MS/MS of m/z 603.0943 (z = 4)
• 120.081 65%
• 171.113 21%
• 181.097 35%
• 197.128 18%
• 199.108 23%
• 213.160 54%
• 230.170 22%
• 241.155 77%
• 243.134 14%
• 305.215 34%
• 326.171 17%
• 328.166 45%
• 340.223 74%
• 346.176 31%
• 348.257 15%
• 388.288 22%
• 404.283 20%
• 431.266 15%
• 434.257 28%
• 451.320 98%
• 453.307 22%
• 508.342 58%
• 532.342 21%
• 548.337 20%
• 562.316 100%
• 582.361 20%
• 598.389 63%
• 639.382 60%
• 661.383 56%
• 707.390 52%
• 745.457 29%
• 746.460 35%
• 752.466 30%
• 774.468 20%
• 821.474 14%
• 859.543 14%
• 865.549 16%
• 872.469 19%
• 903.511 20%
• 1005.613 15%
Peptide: (+304.21)-VQELEAELLELQQMK(+304.21) (firm)
PTMs: a TMTpro tag on the N-terminus and a TMTpro tag on K15; Formula: C94[13C]14H183N21[15N]4O33S; Calculated mass: 2408.3482 Da; Mass error: -0.0 ppm; Intensity explained: 20%; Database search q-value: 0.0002; Protein: Similar to paraneoplastic antigen (Predicted) (Cdr2l, A6HKM0); Species: Rattus norvegicus; Stretches of unproven order: A6-Q13
Peaks accounted for:
451.320: y1
582.361: y2
404.283: b1
532.342: b2
661.383: b3
774.468: b4
903.511: b5
305.215: intact tag

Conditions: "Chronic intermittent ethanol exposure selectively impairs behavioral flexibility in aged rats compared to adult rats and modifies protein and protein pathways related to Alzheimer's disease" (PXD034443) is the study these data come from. The sample analysed here came from Rattus norvegicus. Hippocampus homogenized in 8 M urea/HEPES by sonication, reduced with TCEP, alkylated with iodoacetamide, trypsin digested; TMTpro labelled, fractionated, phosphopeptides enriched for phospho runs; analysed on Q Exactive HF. Sample conditions: material: hippocampus; time: young adult (8 weeks old at start); tmt mix: ethanol gavage and water gavage rats; fraction: 22. Proteolysis: trypsin. Source instrument: Q Exactive HF.